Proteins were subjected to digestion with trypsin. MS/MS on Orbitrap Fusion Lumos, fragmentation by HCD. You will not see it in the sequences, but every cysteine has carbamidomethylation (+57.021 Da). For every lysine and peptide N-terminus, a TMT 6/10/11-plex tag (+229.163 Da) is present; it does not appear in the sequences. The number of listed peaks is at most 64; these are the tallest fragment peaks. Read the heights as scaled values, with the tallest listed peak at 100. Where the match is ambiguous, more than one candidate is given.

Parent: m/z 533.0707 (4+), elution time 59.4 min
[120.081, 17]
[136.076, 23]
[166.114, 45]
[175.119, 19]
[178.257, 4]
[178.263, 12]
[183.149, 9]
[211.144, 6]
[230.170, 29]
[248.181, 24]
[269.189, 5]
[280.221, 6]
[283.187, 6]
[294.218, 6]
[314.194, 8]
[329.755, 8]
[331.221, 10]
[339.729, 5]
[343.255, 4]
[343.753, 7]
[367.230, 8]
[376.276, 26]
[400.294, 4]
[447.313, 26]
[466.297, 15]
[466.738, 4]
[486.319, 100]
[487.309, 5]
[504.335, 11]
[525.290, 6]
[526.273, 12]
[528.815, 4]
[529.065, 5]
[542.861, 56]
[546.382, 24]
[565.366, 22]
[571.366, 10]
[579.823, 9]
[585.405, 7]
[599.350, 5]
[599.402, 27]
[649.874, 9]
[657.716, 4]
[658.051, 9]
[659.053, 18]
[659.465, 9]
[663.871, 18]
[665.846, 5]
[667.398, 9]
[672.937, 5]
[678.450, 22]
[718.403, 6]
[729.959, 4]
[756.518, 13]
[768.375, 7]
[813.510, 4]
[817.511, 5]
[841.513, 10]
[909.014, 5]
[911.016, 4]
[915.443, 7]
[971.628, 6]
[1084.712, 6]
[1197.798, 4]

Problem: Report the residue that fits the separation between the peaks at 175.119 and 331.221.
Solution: Between the peaks lies a gap of 156.102, matching arginine (R), for which the residue mass is 156.101.

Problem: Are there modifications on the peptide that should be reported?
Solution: Modifications to report: none.

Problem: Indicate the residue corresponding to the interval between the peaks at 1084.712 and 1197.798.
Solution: Taking the difference yields 113.086, in agreement with leucine or isoleucine (L/I), residue mass 113.084.

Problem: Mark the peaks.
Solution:
m/z 175.119: y1 +R
m/z 331.221: y2 +R
m/z 166.114: y2²⁺
m/z 466.738: y7²⁺
m/z 579.823: y9²⁺ +LI
m/z 665.846: y11²⁺ +GD
m/z 294.218: b1²⁺ +K
m/z 343.753: b2²⁺ +V
m/z 400.294: b3²⁺ +L
m/z 971.628: b5 +GD
m/z 486.319: b5²⁺
m/z 1084.712: b6 +L
m/z 542.861: b6²⁺
m/z 1197.798: b7 +I
m/z 599.402: b7²⁺
m/z 672.937: b8²⁺ +F
m/z 729.959: b9²⁺ +N
m/z 314.194: y2-NH3
m/z 525.290: y4-H2O
m/z 526.273: y4-NH3
m/z 768.375: y6-NH3
m/z 915.443: y7-NH3
m/z 528.815: prec-NH3⁴⁺
m/z 120.081: imm(F)
m/z 230.170: whole tag
m/z 529.065: prec-NH3⁴⁺ iso1

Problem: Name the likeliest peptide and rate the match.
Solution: KVLGDLIFNQPDRR - 99%

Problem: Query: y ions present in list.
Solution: y1, y2, y7, y9 and y11.

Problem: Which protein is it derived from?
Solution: Dephospho-CoA kinase domain-containing protein (Dcakd, G3HLM0), residues 67 to 80.

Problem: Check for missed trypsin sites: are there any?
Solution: The peptide has 2, after K1 and R13.